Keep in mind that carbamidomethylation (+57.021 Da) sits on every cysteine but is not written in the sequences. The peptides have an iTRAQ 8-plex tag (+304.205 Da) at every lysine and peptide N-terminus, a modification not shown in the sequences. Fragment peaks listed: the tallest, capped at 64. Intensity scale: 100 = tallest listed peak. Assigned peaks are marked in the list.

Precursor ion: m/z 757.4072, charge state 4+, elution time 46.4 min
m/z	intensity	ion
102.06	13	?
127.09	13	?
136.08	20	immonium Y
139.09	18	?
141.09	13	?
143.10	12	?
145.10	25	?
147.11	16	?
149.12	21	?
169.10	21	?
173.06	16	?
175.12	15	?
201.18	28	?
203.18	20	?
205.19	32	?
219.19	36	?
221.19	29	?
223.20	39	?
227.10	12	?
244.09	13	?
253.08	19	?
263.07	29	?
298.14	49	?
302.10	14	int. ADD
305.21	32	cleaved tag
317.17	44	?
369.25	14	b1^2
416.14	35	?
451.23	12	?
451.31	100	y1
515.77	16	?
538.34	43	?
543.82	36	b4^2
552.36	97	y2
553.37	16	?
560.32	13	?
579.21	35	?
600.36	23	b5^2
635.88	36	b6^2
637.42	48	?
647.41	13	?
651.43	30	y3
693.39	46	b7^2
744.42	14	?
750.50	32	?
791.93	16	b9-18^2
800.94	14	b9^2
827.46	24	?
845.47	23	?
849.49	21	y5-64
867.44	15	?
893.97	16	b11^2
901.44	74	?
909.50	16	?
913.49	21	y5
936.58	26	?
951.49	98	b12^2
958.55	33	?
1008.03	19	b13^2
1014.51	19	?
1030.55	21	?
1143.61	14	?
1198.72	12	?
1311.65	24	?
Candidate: KYADIADQSADDLVDM[Oxidation]VTK
Reliability: 0.99
Other possibilities: none close
PTMs: oxidation on M16; Theoretical neutral mass: 3025.6046 Da; Precursor mass error: -1.6 ppm; Intensity explained: 37%; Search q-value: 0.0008; Source protein: Spz1 (G5CJW3); Protein positions: 91-109; Protein's organism: Penaeus vannamei; Observed mass: 3025.600 Da; Order not fixed by the main ion series: Y2-D4, Q8-S9, A10-D11, D15-M16

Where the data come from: Sample: Penaeus vannamei. Sample details: material: hepatopancreas; treatment: white spot syndrome virus infection; time: 12 h post infection. Digestion: trypsin. Instrument: Q Exactive HF.